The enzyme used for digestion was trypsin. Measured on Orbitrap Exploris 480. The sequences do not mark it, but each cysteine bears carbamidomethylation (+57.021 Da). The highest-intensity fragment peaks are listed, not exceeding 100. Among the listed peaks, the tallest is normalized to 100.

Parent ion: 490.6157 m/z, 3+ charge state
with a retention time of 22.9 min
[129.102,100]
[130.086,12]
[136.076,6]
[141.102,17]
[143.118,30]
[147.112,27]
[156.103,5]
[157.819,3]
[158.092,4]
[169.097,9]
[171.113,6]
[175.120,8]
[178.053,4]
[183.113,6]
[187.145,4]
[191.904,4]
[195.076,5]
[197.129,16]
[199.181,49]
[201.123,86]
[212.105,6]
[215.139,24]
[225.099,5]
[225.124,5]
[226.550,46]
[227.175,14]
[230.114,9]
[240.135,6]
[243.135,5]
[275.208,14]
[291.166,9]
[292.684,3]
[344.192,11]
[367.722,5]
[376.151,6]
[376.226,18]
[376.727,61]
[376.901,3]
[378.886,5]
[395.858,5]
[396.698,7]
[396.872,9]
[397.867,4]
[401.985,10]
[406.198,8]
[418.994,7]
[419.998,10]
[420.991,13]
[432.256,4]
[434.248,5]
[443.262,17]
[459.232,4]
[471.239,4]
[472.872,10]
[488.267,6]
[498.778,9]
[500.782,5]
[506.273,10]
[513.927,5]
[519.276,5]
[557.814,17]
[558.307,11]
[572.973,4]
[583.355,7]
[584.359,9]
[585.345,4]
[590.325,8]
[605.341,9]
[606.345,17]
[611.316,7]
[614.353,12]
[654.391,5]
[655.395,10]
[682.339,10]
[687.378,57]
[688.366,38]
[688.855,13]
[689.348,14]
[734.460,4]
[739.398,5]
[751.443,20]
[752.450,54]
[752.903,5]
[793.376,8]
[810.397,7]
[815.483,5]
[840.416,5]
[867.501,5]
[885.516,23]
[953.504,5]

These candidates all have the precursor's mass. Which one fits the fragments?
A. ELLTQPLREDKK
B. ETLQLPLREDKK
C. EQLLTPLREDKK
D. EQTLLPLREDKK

ELLTQPLREDKK, labeled A.

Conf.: very high, 99%
Peak labels: 147.112 -> y1 +K, 275.208 -> y2 +K, 519.276 -> y4 +ED, 885.516 -> y7 +PLR, 443.262 -> y7²⁺, 557.814 -> y9²⁺ +TQ, 614.353 -> y10²⁺ +L, 243.135 -> b2 +EL, 129.102 -> y1-H2O, 130.086 -> y1-NH3, 867.501 -> y7-H2O, 434.248 -> y7-H2O²⁺, 498.778 -> y8-NH3²⁺, 605.341 -> y10-H2O²⁺, 225.124 -> b2-H2O, 215.139 -> a2